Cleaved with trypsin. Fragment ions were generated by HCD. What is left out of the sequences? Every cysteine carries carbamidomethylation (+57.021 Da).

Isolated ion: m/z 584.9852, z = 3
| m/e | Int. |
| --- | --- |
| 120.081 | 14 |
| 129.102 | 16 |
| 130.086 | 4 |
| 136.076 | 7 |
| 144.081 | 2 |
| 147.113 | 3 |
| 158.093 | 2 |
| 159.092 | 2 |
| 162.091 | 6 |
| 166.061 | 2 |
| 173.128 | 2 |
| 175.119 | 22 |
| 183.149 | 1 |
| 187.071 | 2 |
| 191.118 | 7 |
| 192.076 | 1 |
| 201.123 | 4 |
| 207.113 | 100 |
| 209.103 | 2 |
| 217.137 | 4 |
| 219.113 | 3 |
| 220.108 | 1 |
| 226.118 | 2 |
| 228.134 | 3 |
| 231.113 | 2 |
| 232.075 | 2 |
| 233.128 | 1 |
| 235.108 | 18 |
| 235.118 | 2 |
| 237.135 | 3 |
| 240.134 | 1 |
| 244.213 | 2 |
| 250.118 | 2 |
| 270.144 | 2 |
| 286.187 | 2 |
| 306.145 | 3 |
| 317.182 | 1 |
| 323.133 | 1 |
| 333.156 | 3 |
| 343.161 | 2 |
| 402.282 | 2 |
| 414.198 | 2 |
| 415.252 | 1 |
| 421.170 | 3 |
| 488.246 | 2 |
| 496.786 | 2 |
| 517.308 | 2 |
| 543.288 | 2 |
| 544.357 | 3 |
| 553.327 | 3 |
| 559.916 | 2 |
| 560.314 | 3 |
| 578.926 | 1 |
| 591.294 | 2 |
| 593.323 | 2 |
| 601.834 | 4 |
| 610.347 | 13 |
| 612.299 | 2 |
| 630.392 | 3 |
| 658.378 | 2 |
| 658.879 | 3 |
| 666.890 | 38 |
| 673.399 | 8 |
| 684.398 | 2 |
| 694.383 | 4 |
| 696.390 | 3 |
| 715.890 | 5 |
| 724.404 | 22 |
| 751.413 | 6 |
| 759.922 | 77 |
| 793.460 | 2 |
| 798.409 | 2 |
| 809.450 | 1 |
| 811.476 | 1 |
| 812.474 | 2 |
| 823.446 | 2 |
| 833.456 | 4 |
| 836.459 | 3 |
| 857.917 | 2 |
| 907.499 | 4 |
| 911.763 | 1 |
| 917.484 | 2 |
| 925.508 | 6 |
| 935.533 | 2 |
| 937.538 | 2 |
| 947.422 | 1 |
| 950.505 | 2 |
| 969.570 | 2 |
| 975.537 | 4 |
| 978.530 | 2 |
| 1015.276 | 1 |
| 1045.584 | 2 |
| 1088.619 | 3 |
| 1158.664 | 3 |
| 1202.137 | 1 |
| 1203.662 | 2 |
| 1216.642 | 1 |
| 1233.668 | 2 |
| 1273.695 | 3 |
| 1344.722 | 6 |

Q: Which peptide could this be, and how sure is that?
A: SFADINLYREQIKR
Confidence: 99%

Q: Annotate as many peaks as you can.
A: 207.113 a2, 759.922 y12²⁺, 666.890 y10²⁺, 724.404 y11²⁺, 175.119 y1, 235.108 b2, 120.081 imm(F), 610.347 y9²⁺, 673.399 y5, 191.118 internal FA-CO, 136.076 imm(Y), 751.413 y12-NH3²⁺, 715.890 y11-NH3²⁺, 975.537 y7-NH3, 601.834 y9-NH3²⁺, 833.456 y13²⁺, 658.879 y10-NH3²⁺ isotope, 219.113 internal FA, 306.145 b3, 421.170 b4, 553.327 y8²⁺, 228.134 internal IN, 544.357 y4, 1088.619 y8-NH3, 414.198 internal ADIN, 658.378 y10-NH3²⁺, 187.071 internal AD, 343.161 internal DIN, 286.187 y2-NH3, 496.786 y7²⁺, 812.474 y6-NH3, 158.093 y1-NH3, 415.252 y6²⁺

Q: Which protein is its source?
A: GTPase NRas (NRAS, P01111), residues 89 to 102.

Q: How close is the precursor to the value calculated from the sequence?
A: Compared with the calculated m/z (584.9846), the error amounts to +1.1 ppm.

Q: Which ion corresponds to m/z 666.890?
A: The peak at m/z 666.890 is the ion y10²⁺, which here means the last 10 residues (INLYREQIKR), charge 2+.